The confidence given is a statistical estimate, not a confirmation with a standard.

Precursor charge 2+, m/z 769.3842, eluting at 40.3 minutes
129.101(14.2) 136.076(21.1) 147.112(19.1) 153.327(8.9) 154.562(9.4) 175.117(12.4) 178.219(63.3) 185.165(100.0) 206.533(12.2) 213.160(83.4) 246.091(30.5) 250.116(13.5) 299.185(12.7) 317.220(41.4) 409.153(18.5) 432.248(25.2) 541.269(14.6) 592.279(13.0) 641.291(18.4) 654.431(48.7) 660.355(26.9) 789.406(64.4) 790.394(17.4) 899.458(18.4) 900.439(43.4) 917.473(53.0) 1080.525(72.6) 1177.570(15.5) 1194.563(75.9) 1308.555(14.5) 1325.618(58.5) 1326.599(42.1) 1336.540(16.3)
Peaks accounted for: y1 +K = 147.11 | y3 +GI = 317.22 | y4 +D = 432.25 | y6 +DL = 660.36 | y7 +E = 789.41 | y8 +Q = 917.47 | y9 +Y = 1080.53 | y10 +N = 1194.56 | y11 +M = 1325.62 | b2 +VL = 213.16 | y8-H2O = 899.46 | y8-NH3 = 900.44 | y11-NH3 = 1308.56 | a2 = 185.17 | internal MN = 246.09 | internal MNY = 409.15 | imm(Y) = 136.08
Ranking:
- VLMNYQEDLDGIK, very strong, 99%
Modified residues: none; Formula: C67H108N16O23S; Error: +2.9 ppm; Cleavages seen: 9 of 12; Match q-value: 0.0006; Measured neutral mass: 1536.754 Da; Cleavage: one end was not made by the enzyme; Order not shown by the fragments: V1-L2, D8-L9, G11-I12

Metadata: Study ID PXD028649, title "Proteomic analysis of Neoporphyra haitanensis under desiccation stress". The sample originates from Pyropia haitanensis. Sample conditions: material: thalli; treatment: desiccation to 5% relative water content. Digestion protease: trypsin. Spectra were recorded on Orbitrap Fusion Lumos using HCD fragmentation.